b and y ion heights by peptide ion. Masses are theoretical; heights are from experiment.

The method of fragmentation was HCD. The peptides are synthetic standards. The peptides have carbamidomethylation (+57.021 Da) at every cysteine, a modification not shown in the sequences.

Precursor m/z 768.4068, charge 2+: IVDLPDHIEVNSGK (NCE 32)
147.113 13 y1
204.134 11 y2
213.160 28 b2
291.166 13 y3
328.187 100 b3
405.209 12 y4
441.271 3 b4
442.235 9 y8²⁺
499.749 4 y9²⁺
504.278 10 y5
548.275 38 y10²⁺
604.817 23 y11²⁺
633.320 19 y6
653.350 1 b6
662.331 12 y12²⁺
711.865 9 y13²⁺
746.404 15 y7
790.409 5 b7
883.463 13 y8
903.493 1 b8
998.490 7 y9
1032.536 5 b9
1095.543 62 y10
1131.604 4 b10
1208.627 6 y11
1245.647 2 b11
1323.654 13 y12
1422.722 2 y13

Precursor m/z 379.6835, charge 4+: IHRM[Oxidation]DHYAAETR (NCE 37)
175.119 60 y1
251.150 13 b2
276.167 74 y2
335.160 20 b5²⁺
403.690 39 b6²⁺
405.209 43 y3
407.251 2 b3
476.246 100 y4
485.222 2 b7²⁺
547.283 85 y5
669.314 30 b5
710.347 27 y6
806.373 9 b6
847.406 2 y7

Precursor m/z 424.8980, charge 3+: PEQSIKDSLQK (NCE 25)
147.113 66 y1
227.103 31 b2
275.171 10 y2
295.661 8 y5²⁺
355.161 25 b3
359.708 20 y6²⁺
399.703 27 b7²⁺
443.219 12 b8²⁺
459.766 13 y8²⁺
475.287 22 y4
499.761 16 b9²⁺
523.796 29 y9²⁺
555.277 29 b5
563.791 20 b10²⁺
588.317 100 y10²⁺
590.314 62 y5
718.409 20 y6

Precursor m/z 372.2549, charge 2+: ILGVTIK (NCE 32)
147.113 100 y1
260.197 29 y2
361.245 68 y3
383.265 10 b4
484.313 15 b5

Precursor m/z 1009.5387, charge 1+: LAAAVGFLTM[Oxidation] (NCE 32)
166.053 23 y1
185.128 7 b2
256.166 28 b3
267.101 100 y2
327.203 38 b4
380.185 27 y3
426.271 12 b5
483.293 16 b6
527.253 10 y4
584.275 11 y5
630.361 24 b7
683.343 9 y6
743.445 5 b8
754.380 3 y7
825.417 1 y8
844.493 2 b9

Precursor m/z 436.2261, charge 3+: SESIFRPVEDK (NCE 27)
147.113 11 y1
217.082 28 b2
262.140 23 y2
294.155 1 y5²⁺
304.114 3 b3
372.206 3 y6²⁺
391.182 3 y3
445.740 19 y7²⁺
490.251 1 y4
502.282 13 y8²⁺
545.798 100 y9²⁺
587.304 6 y5
610.320 9 y10²⁺
743.405 3 y6
890.473 12 y7
1003.557 1 y8

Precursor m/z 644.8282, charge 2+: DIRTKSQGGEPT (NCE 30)
120.066 2 y1
217.118 100 y2
229.118 1 b2
346.161 1 y3
385.219 4 b3
415.230 1 b7²⁺
443.741 1 b8²⁺
460.204 1 y5
472.251 1 b9²⁺
486.267 1 b4
530.773 1 y10²⁺
536.773 24 b10²⁺
585.299 17 b11²⁺
587.315 29 y11²⁺
588.262 1 y6
614.362 6 b5
675.294 1 y7
701.394 2 b6
803.389 1 y8
829.453 4 b7
886.474 2 b8
904.437 1 y9
943.496 4 b9
1060.538 1 y10
1072.538 45 b10

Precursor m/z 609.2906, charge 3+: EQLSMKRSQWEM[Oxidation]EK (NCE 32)
147.113 19 y1
258.108 40 b2
276.155 6 y2
371.193 4 b3
423.191 12 y3
555.256 14 y8²⁺
619.303 20 y9²⁺
684.824 27 y10²⁺
728.340 100 y11²⁺
738.313 7 y5
784.882 96 y12²⁺
840.379 10 b13²⁺
848.911 3 y13²⁺
953.403 3 y7
1109.504 2 y8

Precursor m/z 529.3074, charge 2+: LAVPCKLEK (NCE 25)
147.113 4 y1
185.128 45 b2
276.155 1 y2
284.197 17 b3
381.250 1 b4
387.713 29 y6²⁺
389.239 1 y3
437.247 34 y7²⁺
472.765 6 y8²⁺
517.334 1 y4
677.365 2 y5
774.418 100 y6
782.459 1 b7
873.486 11 y7
911.502 3 b8
944.523 4 y8

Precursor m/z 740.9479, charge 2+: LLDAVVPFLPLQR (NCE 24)
175.119 1 y1
227.175 5 b2
303.178 1 y2
342.202 9 b3
413.239 14 b4
416.262 1 y3
435.763 3 y7²⁺
485.298 3 y8²⁺
512.308 37 b5
513.314 16 y4
570.350 1 y10²⁺
611.376 23 b6
626.398 2 y5
627.864 1 y11²⁺
684.406 1 y12²⁺
708.429 1 b7
773.467 2 y6
855.497 1 b8
870.520 100 y7
968.582 1 b9
969.588 26 y8
1068.656 5 y9
1139.693 2 y10
1254.720 4 y11
1306.777 1 b12
1367.805 1 y12